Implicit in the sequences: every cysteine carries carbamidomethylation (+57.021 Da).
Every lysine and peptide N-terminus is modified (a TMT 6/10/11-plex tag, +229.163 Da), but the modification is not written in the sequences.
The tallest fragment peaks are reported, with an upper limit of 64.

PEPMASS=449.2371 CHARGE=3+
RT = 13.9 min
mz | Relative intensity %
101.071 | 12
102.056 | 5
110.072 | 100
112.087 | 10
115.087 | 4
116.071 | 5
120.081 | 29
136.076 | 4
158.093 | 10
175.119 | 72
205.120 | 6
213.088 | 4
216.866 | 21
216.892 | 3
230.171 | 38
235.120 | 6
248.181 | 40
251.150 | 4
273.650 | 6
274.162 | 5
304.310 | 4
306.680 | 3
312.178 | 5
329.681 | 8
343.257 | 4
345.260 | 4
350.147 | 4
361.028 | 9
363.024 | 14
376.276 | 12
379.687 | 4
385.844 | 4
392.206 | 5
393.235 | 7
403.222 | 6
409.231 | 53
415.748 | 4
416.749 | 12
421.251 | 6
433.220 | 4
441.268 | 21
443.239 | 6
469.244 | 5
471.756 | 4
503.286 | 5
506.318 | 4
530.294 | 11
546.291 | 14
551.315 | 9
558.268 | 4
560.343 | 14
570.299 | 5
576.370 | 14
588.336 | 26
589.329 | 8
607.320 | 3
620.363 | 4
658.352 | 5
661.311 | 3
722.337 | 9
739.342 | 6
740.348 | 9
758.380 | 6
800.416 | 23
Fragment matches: {"imm(H)": 110.072, "imm(R-NH3)": 112.087, "imm(F)": 120.081, "y1-NH3+": 158.093, "y1+": 175.119, "y3++": 205.120, "internal-PD": 213.088, "whole tag": 230.171, "internal-HP": 235.120, "y4++": 273.650, "y2+": 312.178, "internal-PDH": 350.147, "y6++": 379.687, "y3-NH3+": 392.206, "y3+": 409.231, "b3+": 441.268, "precursor-H2O+++": 443.239, "b7++": 469.244, "y4+": 546.291, "a4+": 560.343, "b4+": 588.336, "y5+": 661.311, "y6+": 758.380, "b6+": 800.416}
ID: PGGFPDHPHR
Estimated probability: 0.99
Modifications: only the fixed ones
Monoisotopic mass: 1344.6890 Da
Share of listed intensity explained: 61%
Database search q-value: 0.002
Neutral mass: 1344.689 Da
Order not fixed by the main ion series: P1-G3

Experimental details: Sample species: Rattus norvegicus. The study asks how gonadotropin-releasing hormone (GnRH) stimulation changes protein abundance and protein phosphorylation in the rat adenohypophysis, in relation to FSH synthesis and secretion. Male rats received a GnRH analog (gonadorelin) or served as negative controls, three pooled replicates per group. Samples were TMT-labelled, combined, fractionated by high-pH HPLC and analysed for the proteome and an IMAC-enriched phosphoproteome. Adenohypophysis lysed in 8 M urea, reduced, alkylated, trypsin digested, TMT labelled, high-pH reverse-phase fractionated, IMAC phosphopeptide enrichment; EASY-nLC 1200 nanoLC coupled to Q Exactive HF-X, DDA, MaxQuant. Proteins were subjected to digestion with trypsin. The fragments were produced by HCD.